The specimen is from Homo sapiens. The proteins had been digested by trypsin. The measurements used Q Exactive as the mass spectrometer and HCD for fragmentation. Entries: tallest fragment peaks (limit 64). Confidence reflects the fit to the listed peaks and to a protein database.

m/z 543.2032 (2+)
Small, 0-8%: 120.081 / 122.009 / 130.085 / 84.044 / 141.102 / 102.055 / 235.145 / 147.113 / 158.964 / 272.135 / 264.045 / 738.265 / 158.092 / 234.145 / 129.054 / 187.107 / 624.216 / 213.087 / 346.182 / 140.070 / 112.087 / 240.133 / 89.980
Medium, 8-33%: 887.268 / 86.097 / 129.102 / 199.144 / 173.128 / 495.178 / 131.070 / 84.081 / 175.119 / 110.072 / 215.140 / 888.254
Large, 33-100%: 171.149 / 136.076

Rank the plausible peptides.
VVC[+45.9877]NEC[+45.9877]GNR (confidence 99%)

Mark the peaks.
y1 175.119
y3 346.182
y4 495.178
y5 624.216
y6 738.265
y7 887.268
b2 199.144
y1-NH3 158.092
y2-NH3 272.135
a2 171.149
C[+45.9877]N internal 264.045
imm E-H2O 84.044
imm E 102.055
imm R-NH3 112.087

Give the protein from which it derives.
Transcription elongation factor A protein 1 (TCEA1, P23193), residues 289 to 297 (other genes whose proteins hold it: 1).

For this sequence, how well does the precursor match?
The error is -0.3 ppm relative to the theoretical m/z of 543.2034.

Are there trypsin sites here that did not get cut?
None were missed.

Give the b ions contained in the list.
b2.